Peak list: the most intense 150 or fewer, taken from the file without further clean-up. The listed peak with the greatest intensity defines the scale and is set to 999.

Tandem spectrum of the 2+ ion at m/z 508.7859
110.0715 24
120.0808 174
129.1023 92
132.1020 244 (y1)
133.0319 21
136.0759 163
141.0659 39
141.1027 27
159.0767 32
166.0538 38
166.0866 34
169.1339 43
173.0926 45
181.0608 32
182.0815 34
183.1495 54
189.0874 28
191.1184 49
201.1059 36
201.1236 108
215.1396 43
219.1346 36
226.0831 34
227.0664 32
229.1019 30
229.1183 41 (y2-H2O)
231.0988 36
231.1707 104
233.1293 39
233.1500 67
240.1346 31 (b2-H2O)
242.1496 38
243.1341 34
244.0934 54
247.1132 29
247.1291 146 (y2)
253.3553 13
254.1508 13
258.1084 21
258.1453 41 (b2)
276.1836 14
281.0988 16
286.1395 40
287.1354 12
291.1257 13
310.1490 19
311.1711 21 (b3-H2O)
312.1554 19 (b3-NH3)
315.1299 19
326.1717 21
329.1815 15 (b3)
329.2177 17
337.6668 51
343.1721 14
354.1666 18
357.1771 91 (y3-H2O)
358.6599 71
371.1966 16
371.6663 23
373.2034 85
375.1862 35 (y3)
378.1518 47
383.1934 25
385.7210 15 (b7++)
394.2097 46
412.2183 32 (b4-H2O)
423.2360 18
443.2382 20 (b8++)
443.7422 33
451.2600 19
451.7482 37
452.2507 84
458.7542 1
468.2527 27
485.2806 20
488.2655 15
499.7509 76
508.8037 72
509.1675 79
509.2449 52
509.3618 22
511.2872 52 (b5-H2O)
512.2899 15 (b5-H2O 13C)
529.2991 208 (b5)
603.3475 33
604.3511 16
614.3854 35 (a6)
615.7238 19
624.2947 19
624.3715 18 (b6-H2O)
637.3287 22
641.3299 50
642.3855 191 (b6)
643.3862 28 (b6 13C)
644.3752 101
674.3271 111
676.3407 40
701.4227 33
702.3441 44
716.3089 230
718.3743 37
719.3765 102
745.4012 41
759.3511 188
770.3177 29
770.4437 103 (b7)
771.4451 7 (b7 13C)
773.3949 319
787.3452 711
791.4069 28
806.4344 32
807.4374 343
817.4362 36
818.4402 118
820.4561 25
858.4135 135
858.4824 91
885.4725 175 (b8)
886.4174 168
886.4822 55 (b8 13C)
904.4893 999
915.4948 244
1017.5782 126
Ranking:
#1 KEATVIQDL 99%
PTMs: none | Share of listed intensity explained: 18% | Bond coverage: 6 of 8 | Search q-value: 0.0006 | Protein: Early endosome antigen 1 (EEA1, Q15075) | Protein positions: 202-210 | Protein's organism: Homo sapiens | Neutral mass: 1015.557 Da | Residues the ladder does not order: K1-E2, T4-V5

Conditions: This sample is of Homo sapiens origin. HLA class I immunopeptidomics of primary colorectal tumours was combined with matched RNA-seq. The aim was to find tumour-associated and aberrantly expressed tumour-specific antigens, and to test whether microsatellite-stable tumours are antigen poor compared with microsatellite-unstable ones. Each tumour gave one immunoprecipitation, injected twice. Experimental condition: material: primary tumor tissue (large intestine); clinical group: colorectal adenocarcinoma; extract: HLA class I peptides (W6/32 immunoprecipitation). The peptides were not produced by a protease digestion step. Data were collected on Orbitrap Ascend.